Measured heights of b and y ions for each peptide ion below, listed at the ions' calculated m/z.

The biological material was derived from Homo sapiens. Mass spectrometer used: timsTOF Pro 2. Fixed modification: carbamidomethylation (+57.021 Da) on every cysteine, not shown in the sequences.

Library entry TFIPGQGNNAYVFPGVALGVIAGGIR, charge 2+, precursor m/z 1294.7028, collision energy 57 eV
'362.207': 250 = b3
'473.283': 1000 = y5
'516.282': 372 = b5
'586.367': 292 = y6
'644.340': 399 = b6
'701.362': 526 = b7
'742.457': 234 = y8
'815.405': 500 = b8
'855.541': 505 = y9
'926.578': 612 = y10
'929.448': 309 = b9
'1000.485': 479 = b10
'1082.668': 346 = y12
'1179.721': 223 = y13
'1262.616': 324 = b12
'1326.789': 261 = y14
'1409.685': 287 = b13

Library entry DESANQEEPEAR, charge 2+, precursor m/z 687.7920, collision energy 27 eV
'245.077': 208 = b2
'332.109': 167 = b3
'375.199': 230 = y3
'472.251': 1000 = y4
'517.189': 156 = b5
'601.294': 235 = y5
'645.247': 247 = b6
'730.337': 349 = y6
'774.290': 213 = b7
'858.395': 227 = y7
'903.333': 251 = b8
'972.438': 131 = y8
'1000.385': 187 = b9
'1043.475': 89 = y9
'1129.428': 96 = b10
'1130.507': 161 = y10
'1200.465': 53 = b11

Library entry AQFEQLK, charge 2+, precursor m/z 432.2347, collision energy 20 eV
'260.197': 204 = y2
'347.171': 138 = b3
'388.255': 324 = y3
'517.298': 339 = y4
'604.273': 193 = b5
'664.366': 1000 = y5
'717.357': 240 = b6
'792.425': 163 = y6

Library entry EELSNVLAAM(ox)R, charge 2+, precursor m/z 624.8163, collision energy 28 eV
'259.092': 352 = b2
'393.191': 698 = y3
'464.229': 1000 = y4
'573.251': 195 = b5
'577.313': 924 = y5
'672.320': 638 = b6
'676.381': 151 = y6
'785.404': 497 = b7
'790.424': 513 = y7
'877.456': 381 = y8
'990.540': 368 = y9
'1119.583': 264 = y10

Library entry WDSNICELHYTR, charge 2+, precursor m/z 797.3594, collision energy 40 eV
'302.114': 885 = b2
'439.230': 1000 = y3
'503.188': 992 = b4
'576.289': 516 = y4
'616.273': 469 = b5
'689.373': 516 = y5
'818.416': 692 = y6
'905.346': 69 = b7
'978.446': 554 = y7
'1091.530': 700 = y8
'1205.573': 454 = y9
'1292.605': 285 = y10
'1407.632': 315 = y11
'1419.600': 669 = b11

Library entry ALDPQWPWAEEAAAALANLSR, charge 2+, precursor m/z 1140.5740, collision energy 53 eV
'300.155': 946 = b3
'489.278': 814 = y4
'525.267': 729 = b5
'560.315': 736 = y5
'711.346': 1000 = b6
'744.436': 938 = y7
'808.399': 217 = b7
'815.473': 473 = y8
'886.510': 690 = y9
'957.548': 597 = y10
'1569.802': 372 = y15

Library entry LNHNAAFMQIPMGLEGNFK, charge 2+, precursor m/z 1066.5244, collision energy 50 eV
'365.193': 321 = b3
'408.224': 429 = y3
'550.273': 392 = b5
'594.288': 562 = y5
'621.310': 462 = b6
'707.372': 554 = y6
'764.394': 350 = y7
'992.487': 1000 = y9
'1027.478': 304 = b9
'1140.562': 471 = b10
'1653.813': 387 = y15

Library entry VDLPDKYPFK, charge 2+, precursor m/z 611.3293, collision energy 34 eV
'215.103': 343 = b2
'294.181': 368 = y2
'328.187': 811 = b3
'391.234': 801 = y3
'554.297': 1000 = y4
'682.392': 667 = y5
'797.419': 373 = y6
'831.425': 348 = b7
'894.472': 428 = y7
'1007.556': 418 = y8
'1122.583': 408 = y9

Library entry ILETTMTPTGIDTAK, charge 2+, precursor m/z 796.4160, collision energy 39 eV
'319.198': 399 = y3
'356.218': 477 = b3
'434.225': 528 = y4
'457.266': 425 = b4
'558.313': 502 = b5
'604.330': 404 = y6
'689.354': 389 = b6
'705.378': 658 = y7
'790.401': 518 = b7
'802.430': 969 = y8
'903.478': 1000 = y9
'1034.519': 477 = y10
'1045.523': 342 = b10
'1135.566': 513 = y11
'1236.614': 611 = y12
'1365.657': 523 = y13

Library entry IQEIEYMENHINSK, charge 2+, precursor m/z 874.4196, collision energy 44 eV
'242.150': 236 = b2
'348.188': 1000 = y3
'371.193': 378 = b3
'461.272': 319 = y4
'484.277': 252 = b4
'598.331': 300 = y5
'613.319': 83 = b5
'712.374': 306 = y6
'841.416': 236 = y7
'972.457': 115 = y8
'1135.520': 209 = y9
'1264.563': 115 = y10
'1506.689': 105 = y12

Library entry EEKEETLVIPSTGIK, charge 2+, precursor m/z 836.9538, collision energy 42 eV
'505.298': 550 = y5
'516.230': 705 = b4
'602.351': 1000 = y6
'645.273': 675 = b5
'715.435': 450 = y7
'746.320': 475 = b6
'814.503': 240 = y8
'859.404': 100 = b7
'927.587': 270 = y9
'958.473': 395 = b8
'1028.635': 350 = y10
'1071.557': 185 = b9
'1157.678': 270 = y11
'1286.720': 265 = y12

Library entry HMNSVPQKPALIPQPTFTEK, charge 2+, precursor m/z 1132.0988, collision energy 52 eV
'569.250': 970 = b5
'666.303': 881 = b6
'722.372': 406 = y6
'947.483': 1000 = y8
'1203.630': 485 = b11

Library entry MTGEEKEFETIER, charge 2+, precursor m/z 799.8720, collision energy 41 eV
'304.162': 819 = y2
'419.159': 785 = b4
'518.293': 451 = y4
'548.202': 917 = b5
'647.336': 1000 = y5
'794.404': 410 = y6
'805.340': 389 = b7
'923.447': 688 = y7
'1180.584': 368 = y9
'1309.627': 743 = y10
'1366.649': 632 = y11